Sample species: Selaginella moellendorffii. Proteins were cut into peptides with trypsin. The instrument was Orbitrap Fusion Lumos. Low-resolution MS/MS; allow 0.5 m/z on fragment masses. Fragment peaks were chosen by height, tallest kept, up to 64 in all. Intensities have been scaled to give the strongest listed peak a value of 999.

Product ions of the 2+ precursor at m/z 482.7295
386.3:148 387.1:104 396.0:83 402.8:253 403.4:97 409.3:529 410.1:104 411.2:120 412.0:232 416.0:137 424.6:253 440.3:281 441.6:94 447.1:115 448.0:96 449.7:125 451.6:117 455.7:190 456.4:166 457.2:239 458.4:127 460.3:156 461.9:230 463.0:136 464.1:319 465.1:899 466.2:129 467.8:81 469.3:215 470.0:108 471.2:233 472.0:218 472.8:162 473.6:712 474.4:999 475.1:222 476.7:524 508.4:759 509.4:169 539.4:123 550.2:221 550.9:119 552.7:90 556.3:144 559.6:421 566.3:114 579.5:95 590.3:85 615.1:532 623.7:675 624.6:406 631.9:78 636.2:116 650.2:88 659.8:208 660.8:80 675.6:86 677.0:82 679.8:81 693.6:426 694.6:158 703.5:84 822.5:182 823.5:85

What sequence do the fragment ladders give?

For the precursor at m/z 482.7295 in charge state 2+, the neutral mass is 963.444 Da.

y series | from C-terminus | start H2O + H+ (19.018):
y 409.3: +390.3 = a stretch that the mass alone does not identify
y 508.4: +99.1 = V
y 579.5: +71.1 = A
y 693.6: +114.1 = N
y 822.5: +128.9 = E
Interval from the last y ion to the full peptide (MH+): 142.0 = a gap consistent with A + A

Starting from a proton (1.007), the b series reads from the N-terminus:
b 386.3: +385.3 = a stretch that the mass alone does not identify
b 457.2: +70.9 = A
b 556.3: +99.1 = V
b 703.5: +147.2 = a gap consistent with F, or M(+15.99)
Last b -> MH+ - H2O (whole peptide): 242.9 = a gap that could be D + K/Q, or E + N, or G + W, or R + S

Partial sequence: <gap 142.0>ENAV<gap 147.2><gap 242.9>.

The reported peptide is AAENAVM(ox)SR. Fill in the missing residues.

142.0 Da is AA, whose residues add up to 142.074.
147.2 Da is M(ox), whose residues add up to 147.035.
242.9 Da is SR, whose residues add up to 243.133.
The peptide's calculated mass is 963.444 Da.

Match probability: 99%
Marked peaks: 409.3 -> y_3; 508.4 -> y_4; 579.5 -> y_5; 693.6 -> y_6; 822.5 -> y_7; 386.3 -> b_4; 457.2 -> b_5; 556.3 -> b_6; 703.5 -> b_7; 440.3 -> b_5-NH3; 539.4 -> b_6-NH3; 473.6 -> prec-H2O++; 509.4 -> y_4 iso1; 694.6 -> y_6 iso1; 823.5 -> y_7 iso1